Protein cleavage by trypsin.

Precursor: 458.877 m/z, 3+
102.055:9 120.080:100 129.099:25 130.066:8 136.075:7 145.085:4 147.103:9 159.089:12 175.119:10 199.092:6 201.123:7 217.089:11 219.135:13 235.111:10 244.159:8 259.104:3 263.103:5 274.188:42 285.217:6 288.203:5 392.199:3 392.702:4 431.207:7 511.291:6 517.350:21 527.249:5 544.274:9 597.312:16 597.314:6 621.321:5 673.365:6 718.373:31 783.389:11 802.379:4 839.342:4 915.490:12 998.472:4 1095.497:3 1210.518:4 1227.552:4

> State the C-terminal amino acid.
Arginine [R].

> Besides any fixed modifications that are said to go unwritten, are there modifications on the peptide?
None.

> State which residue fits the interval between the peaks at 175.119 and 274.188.
The peaks are 99.069 apart, matching valine (V) with residue mass 99.068.

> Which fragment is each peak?
175.12: y_1, 274.19: y_2, 597.31: y_5, 783.39: y_6, 392.20: y_6^2+, 998.47: y_9, 1227.55: y_11, 263.10: b_2, 1095.50: y_10-NH3, 1210.52: y_11-NH3, 235.11: a_2, 120.08: immonium F

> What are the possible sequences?
FDNGGTWHADVR, 0.99

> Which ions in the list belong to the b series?
b2.